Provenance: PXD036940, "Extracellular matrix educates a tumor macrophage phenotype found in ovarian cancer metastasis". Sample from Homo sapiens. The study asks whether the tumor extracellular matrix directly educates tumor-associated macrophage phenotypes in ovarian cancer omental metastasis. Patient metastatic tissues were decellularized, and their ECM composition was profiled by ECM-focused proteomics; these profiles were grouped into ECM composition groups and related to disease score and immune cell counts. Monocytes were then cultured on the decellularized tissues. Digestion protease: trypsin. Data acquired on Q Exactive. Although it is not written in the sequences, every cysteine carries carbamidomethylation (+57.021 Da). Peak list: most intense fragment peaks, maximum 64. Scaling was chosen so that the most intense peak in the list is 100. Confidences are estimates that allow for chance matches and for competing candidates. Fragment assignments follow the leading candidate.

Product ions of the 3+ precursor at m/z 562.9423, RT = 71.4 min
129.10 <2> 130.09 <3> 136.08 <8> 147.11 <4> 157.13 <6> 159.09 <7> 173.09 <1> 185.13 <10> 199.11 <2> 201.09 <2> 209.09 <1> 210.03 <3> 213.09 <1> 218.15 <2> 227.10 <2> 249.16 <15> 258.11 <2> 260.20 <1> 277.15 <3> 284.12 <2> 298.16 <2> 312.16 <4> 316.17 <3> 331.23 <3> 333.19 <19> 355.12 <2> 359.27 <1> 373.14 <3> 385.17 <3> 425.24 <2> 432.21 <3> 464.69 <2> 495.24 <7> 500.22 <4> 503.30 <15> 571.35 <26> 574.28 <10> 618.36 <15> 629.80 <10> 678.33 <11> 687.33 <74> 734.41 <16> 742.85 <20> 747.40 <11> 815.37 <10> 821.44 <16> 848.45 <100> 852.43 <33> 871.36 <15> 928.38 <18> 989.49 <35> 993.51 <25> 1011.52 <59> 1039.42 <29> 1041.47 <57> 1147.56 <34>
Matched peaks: 129.10 [y1-18], 130.09 [y1-17], 147.11 [y1], 157.13 [a2], 159.09 [imm W], 185.13 [b2], 284.12 [PEG internal], 316.17 [y2-17], 333.19 [y2], 385.17 [PEGT internal], 495.24 [y8^2+], 503.30 [y4], 574.28 [y10^2+], 629.80 [y11-18^2+], 678.33 [y12-18^2+], 687.33 [y12^2+], 742.85 [y13-18^2+], 852.43 [y7], 989.49 [y8], 1147.56 [y10]
Sequences that fit:
  IAEPEGTHSFDGIWK, 99%
Chemical formula: C77H111N19O24 | Theoretical neutral mass: 1685.8049 Da | Precursor error: +0.1 ppm | Backbone bonds with an ion: 8 of 14 | Cleavage: one end was not made by the enzyme